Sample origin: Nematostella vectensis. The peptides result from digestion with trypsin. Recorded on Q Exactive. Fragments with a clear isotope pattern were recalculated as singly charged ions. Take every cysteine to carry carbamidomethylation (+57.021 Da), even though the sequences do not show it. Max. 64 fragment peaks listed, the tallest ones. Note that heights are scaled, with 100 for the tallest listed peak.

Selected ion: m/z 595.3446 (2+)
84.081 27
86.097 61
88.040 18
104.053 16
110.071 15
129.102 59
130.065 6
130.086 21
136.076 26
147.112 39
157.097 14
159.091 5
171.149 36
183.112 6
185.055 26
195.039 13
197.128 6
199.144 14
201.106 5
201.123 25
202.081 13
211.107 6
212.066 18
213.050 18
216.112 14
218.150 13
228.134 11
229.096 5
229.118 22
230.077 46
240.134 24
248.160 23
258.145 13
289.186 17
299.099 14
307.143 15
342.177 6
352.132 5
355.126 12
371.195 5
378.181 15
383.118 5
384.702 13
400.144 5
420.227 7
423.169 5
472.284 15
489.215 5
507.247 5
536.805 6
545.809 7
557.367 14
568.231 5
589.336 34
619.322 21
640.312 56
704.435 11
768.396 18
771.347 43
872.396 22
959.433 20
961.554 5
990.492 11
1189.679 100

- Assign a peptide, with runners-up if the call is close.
  VEEKFPVITK
How sure: 99%

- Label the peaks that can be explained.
  - 1189.679: p
- 86.097: immonium L/I
- 129.102: y1-H2O
- 147.112: y1
- 84.081: immonium K-NH3
- 201.123: a2
- 248.160: y2
- 229.118: b2
- 130.086: y1-NH3
- 472.284: y8-H2O(2+)
- 557.367: y5
- 704.435: y6
- 545.809: y9(2+)
- 211.107: b2-H2O
- 536.805: y9-H2O(2+)

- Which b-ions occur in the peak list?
  b2.